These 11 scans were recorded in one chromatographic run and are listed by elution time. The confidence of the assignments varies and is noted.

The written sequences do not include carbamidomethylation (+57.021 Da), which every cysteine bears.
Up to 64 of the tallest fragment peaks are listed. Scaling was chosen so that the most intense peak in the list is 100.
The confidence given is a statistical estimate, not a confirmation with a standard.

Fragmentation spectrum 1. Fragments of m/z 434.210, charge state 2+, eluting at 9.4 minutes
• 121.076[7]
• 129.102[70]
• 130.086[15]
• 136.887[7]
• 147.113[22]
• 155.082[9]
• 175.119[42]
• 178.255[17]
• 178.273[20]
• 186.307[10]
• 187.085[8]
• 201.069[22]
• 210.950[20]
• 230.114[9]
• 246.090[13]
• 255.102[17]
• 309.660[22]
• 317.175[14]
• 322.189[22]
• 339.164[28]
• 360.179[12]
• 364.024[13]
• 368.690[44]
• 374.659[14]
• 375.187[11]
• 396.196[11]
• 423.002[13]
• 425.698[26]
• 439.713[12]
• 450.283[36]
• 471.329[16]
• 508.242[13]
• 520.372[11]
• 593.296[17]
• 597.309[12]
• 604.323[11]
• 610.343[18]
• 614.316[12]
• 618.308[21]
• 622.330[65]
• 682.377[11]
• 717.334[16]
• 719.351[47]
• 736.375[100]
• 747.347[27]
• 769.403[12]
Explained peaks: y1 (175.119) | b2 (246.090) | y2 (322.189) | y6-NH3++ (360.179) | y6++ (368.690) | precursor-NH3++ (425.698) | y3 (450.283) | y5-H2O (604.323) | y5 (622.330) | y6-NH3 (719.351) | y6 (736.375)
Best match: MNGDKFR
How sure: secure
Theoretical neutral mass: 866.4069 Da
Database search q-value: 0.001

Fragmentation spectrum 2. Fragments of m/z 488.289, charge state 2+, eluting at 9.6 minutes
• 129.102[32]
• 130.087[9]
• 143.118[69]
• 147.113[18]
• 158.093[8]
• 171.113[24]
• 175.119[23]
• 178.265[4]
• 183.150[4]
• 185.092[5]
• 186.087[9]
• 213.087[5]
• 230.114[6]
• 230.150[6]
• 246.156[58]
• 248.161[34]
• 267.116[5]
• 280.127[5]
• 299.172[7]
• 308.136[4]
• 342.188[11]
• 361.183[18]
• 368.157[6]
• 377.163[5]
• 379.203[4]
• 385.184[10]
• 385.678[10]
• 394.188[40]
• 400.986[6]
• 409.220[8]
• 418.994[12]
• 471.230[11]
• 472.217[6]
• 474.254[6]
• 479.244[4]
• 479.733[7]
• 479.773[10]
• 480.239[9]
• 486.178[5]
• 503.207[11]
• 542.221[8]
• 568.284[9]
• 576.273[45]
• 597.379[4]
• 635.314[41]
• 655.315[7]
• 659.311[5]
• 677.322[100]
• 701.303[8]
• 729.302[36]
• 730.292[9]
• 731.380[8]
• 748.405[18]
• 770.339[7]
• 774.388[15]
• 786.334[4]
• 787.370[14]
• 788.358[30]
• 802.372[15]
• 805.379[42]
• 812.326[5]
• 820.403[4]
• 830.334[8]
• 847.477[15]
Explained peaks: y1-H2O (129.102) | y1-NH3 (130.087) | y1 (147.113) | y2-H2O (230.150) | y2 (248.161) | y3 (379.203) | precursor-NH3++ (479.773) | b5 (597.379) | y6-NH3 (731.380) | y6 (748.405) | y7 (847.477)
Best match: KVQQLMTK
How sure: probable
Theoretical neutral mass: 974.5583 Da
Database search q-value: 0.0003
Species: Mus musculus
Likely also present: GQRPESFR/2 at m/z 488.75, with y1 (175.119) | b2 (186.087) | b3 (342.188) | y3 (409.220) | b5 (568.284) | y5 (635.314) | b6 (655.315)

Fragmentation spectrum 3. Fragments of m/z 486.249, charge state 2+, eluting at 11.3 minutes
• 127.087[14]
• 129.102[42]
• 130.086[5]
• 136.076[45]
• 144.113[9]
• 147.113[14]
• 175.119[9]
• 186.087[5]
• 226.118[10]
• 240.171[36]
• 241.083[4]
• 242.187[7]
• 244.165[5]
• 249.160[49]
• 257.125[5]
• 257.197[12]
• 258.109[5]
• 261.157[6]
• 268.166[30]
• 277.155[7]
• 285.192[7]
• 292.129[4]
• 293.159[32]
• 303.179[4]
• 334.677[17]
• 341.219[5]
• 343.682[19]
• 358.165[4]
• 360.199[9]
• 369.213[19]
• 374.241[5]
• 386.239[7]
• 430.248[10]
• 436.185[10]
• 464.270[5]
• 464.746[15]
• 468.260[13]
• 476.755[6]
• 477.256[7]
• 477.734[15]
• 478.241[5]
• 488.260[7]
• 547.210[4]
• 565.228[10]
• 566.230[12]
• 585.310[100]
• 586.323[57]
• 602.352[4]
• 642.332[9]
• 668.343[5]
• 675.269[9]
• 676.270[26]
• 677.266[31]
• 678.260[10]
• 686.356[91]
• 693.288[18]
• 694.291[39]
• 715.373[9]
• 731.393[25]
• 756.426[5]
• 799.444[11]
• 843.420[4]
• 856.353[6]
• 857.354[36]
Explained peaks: y1 (175.119) | b3 (257.125) | y3 (303.179) | precursor-NH3++ (477.734) | y6 (586.323) | y7 (715.373) | y8 (843.420)
Best match: AGQEPSVGAR
How sure: probable
Theoretical neutral mass: 970.4832 Da
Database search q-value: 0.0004
Species: Mus musculus
Likely also present: LYQECEK/2 at m/z 485.22, with y1 (147.113) | b2 (277.155) | y3 (436.185) | y4 (565.228) | y5 (693.288) | b5 (694.291) | y6 (856.353)

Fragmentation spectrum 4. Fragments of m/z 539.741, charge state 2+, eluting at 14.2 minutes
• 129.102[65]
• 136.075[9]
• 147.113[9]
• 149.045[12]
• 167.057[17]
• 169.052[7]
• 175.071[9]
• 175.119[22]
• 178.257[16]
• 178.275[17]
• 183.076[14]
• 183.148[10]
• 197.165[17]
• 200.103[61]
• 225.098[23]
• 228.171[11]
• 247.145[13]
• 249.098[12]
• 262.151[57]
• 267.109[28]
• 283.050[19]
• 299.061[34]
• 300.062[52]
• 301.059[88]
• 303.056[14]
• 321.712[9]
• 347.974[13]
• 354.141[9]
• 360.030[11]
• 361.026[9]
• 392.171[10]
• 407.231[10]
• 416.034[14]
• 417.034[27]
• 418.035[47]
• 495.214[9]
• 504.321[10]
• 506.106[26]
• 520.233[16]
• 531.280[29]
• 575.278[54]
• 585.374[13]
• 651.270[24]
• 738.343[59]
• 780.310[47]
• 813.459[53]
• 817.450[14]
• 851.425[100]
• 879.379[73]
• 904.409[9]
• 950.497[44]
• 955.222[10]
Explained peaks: y1 (175.119) | b2-NH3 (183.076) | b2 (200.103) | y3 (392.171) | y8-H2O++ (495.214) | y4 (520.233) | y5 (651.270) | y6 (780.310) | y7 (879.379)
Best match: AQVEMQGCR
How sure: secure
Theoretical neutral mass: 1077.4695 Da
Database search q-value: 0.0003
Species: Mus musculus
Likely also present: KVIYPTDSR/2 at m/z 539.80, with b2 (228.171) | y2 (262.151) | b4 (504.321) | y5 (575.278) | y6 (738.343) | b7 (817.450) | y7 (851.425) | y8 (950.497)

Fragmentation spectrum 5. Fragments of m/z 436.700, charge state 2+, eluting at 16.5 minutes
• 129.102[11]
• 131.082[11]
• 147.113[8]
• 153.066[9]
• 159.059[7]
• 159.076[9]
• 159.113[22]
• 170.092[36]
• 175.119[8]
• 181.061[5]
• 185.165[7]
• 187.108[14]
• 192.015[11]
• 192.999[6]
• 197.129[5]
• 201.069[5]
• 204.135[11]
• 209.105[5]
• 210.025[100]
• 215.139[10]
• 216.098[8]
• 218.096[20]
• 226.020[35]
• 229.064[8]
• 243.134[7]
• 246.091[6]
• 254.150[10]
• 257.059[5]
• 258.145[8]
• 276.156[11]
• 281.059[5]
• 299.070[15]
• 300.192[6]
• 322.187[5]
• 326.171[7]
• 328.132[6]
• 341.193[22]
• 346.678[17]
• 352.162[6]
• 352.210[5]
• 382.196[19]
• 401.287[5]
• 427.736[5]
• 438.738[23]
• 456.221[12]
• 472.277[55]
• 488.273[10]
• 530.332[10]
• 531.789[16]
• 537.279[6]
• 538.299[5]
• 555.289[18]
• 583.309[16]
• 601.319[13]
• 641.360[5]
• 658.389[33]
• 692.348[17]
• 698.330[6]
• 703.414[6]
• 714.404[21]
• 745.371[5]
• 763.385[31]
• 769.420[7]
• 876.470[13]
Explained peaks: y1 (175.119) | y4 (538.299) | y5 (698.330)
Best match: SSCSYLR
How sure: probable
Theoretical neutral mass: 871.3858 Da
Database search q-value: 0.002
Species: Mus musculus

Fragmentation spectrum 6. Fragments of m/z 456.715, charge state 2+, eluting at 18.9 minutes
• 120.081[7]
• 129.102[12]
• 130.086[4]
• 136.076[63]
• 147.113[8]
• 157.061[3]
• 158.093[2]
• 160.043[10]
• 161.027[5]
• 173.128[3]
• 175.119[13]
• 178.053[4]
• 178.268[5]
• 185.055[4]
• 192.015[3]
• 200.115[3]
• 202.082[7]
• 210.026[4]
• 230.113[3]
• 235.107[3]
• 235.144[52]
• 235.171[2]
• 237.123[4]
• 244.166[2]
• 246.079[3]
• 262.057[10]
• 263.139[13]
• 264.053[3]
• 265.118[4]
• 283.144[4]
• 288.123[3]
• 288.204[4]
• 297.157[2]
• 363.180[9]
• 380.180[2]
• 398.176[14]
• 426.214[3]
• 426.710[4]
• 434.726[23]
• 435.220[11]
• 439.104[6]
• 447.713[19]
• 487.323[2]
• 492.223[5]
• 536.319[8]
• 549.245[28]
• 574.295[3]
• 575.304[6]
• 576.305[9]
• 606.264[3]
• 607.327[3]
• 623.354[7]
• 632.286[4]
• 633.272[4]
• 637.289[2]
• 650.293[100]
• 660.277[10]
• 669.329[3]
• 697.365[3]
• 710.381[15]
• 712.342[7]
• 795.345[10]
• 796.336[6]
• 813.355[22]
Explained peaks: imm(Y) (136.076) | y1-NH3 (158.093) | y1 (175.119) | a2 (235.144) | internal-YT-CO (237.123) | b2 (263.139) | internal-YT (265.118) | y3 (363.180) | y7-H2O++ (398.176) | precursor-H2O++ (447.713) | y4 (492.223) | y5 (549.245) | y6-H2O (632.286) | y6-NH3 (633.272) | y6 (650.293) | y7-H2O (795.345) | y7-NH3 (796.336) | y7 (813.355)
Best match: VYTGEMGR
How sure: secure
Theoretical neutral mass: 911.4171 Da
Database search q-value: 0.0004
Species: Mus musculus

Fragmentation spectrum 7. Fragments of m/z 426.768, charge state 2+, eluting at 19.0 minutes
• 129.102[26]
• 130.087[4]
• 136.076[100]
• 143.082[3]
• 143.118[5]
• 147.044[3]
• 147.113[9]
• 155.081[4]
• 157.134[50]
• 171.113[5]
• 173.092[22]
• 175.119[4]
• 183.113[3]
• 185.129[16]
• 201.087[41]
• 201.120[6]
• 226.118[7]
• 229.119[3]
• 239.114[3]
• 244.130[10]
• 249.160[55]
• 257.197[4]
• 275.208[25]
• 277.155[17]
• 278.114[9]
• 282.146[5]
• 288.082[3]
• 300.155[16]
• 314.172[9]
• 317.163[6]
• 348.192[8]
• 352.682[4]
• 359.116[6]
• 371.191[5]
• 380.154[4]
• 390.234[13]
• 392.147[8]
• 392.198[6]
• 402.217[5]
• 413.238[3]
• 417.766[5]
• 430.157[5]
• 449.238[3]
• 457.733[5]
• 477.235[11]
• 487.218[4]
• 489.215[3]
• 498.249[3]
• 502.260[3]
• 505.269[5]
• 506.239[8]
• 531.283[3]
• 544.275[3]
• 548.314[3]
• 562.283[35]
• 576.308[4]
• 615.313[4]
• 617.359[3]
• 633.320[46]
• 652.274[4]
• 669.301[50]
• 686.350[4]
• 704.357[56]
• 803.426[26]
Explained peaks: y1-H2O (129.102) | y1-NH3 (130.087) | y1 (147.113) | b2 (239.114) | precursor-H2O++ (417.766) | b5-NH3 (576.308)
Best match: HTLIQIK
How sure: favoured

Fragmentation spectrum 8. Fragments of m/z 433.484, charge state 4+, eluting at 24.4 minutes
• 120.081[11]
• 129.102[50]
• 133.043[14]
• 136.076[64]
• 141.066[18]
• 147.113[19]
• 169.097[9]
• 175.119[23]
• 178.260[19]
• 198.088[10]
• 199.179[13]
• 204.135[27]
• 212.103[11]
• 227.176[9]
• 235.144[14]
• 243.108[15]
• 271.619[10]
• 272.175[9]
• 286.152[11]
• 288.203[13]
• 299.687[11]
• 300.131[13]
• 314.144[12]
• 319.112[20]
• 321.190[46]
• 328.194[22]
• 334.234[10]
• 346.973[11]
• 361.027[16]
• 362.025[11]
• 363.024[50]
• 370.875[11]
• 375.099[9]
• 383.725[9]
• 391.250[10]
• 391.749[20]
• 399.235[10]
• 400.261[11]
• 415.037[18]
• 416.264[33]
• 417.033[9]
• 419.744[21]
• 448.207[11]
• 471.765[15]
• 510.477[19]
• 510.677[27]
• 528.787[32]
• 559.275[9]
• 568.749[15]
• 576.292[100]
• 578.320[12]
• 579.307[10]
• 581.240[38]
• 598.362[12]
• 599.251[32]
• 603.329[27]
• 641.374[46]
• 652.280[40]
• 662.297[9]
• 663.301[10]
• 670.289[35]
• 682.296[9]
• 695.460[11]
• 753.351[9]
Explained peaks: imm(C(cam)) (133.043) | y1 (175.119) | y2 (288.203) | b7++ (391.749) | y3-NH3 (399.235) | y3 (416.264) | b8++ (471.765) | b9++ (528.787) | y4-NH3 (559.275) | y4 (576.292) | b10++ (578.320) | b6 (695.460)
Best match: TKRPVISCNVCQIR
How sure: secure
Theoretical neutral mass: 1729.9080 Da
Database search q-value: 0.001

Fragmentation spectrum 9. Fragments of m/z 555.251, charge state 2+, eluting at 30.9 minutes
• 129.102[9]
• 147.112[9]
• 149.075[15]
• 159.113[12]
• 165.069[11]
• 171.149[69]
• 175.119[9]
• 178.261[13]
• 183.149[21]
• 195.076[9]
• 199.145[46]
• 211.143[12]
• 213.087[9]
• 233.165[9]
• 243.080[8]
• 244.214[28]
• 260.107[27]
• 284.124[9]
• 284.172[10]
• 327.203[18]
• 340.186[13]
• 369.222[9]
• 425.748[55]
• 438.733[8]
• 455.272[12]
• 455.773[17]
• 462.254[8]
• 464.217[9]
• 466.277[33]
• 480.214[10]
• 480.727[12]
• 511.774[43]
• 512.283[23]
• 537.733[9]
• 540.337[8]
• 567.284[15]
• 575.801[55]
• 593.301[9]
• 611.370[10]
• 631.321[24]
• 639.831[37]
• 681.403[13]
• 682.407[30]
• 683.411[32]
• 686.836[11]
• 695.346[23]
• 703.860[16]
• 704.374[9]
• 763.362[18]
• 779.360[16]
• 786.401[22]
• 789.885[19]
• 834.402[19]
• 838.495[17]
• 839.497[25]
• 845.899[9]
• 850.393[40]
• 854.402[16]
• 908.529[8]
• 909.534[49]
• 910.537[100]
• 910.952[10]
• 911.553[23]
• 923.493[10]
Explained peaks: y1-H2O (129.102) | y1 (147.112) | b2-NH3 (243.080) | b2 (260.107) | y4 (480.214) | y9-H2O++ (480.727) | y5 (593.301) | y7 (779.360) | y8-CH4SO (786.401) | y8 (850.393)
Best match: MQAGEIGEM(ox)K
How sure: probable
Theoretical neutral mass: 1108.4893 Da
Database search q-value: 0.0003
Species: Mus musculus

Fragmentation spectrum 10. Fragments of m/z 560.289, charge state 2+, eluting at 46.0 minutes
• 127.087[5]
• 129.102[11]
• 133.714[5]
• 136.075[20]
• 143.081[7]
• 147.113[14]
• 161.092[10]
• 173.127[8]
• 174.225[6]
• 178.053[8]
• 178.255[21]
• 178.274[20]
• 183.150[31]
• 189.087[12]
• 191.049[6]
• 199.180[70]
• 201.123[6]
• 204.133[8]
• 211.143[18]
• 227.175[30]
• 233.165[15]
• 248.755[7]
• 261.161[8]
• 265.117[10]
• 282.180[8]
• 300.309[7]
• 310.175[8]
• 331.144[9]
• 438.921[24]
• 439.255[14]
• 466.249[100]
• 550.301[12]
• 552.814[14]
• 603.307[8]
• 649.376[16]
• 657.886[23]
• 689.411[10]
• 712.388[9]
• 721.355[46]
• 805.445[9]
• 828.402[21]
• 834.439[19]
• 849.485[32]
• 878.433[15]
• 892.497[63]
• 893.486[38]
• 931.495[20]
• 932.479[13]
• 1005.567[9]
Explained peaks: y1-H2O (129.102) | y1 (147.113) | a2 (161.092) | b2 (189.087) | y2 (204.133) | internal-PLA (282.180) | y9++ (466.249) | y7 (721.355) | y8 (834.439) | y9 (931.495)
Best match: STPLAMSDLGK
How sure: secure
Theoretical neutral mass: 1118.5642 Da
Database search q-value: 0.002
Species: Mus musculus

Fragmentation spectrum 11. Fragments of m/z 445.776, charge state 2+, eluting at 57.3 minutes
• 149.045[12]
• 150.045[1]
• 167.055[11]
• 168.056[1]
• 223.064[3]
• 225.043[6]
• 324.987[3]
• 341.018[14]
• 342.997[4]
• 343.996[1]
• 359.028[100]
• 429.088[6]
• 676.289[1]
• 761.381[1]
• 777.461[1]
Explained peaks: y7 (777.461)
Best match: ISALIFAR
How sure: uncertain

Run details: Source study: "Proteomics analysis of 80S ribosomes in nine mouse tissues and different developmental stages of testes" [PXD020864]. Species: Mus musculus. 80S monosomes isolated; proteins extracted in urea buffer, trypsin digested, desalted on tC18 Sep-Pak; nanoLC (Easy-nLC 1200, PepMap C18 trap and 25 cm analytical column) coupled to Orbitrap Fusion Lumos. The sample: material: testis; time: 4 weeks postnatal; extract: 80S ribosome (monosome) proteins. The protease here was trypsin. MS/MS on Orbitrap Fusion Lumos, fragmentation by HCD.